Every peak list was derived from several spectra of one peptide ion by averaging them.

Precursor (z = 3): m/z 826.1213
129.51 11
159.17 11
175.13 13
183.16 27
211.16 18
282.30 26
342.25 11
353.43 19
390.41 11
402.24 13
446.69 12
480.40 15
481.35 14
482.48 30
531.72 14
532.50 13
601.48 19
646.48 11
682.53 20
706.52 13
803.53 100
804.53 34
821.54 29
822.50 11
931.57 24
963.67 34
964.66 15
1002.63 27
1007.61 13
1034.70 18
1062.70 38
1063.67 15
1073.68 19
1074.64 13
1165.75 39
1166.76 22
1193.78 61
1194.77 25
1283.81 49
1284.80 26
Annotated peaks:
* 175.13 = y1
* 480.40 = y4
* 706.52 = y6
* 803.53 = y7
* 402.24 = y7²⁺
* 931.57 = y8
* 1002.63 = y9
* 1073.68 = y10
* 1283.81 = y12
* 682.53 = b7
* 390.41 = b8²⁺
* 963.67 = b10
* 482.48 = b10²⁺
* 1062.70 = b11
* 1193.78 = b12
* 804.53 = y7+i
* 964.66 = b10+i
* 1063.67 = b11+i
* 1074.64 = y10+i
* 1194.77 = b12+i
* 1284.80 = y12+i
Best candidate: RGIGQVAPLAVMPIAAQPPESFAR, firm
Modified residues: none
Intensity explained: 64%
Order not shown by the fragments: R1-A7, L9-A10, P13-I14, P19-E20, S21-A23

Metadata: The specimen is from Zea mays. Fragmentation type: HCD. The fragment scans are low resolution (about ±0.5 m/z).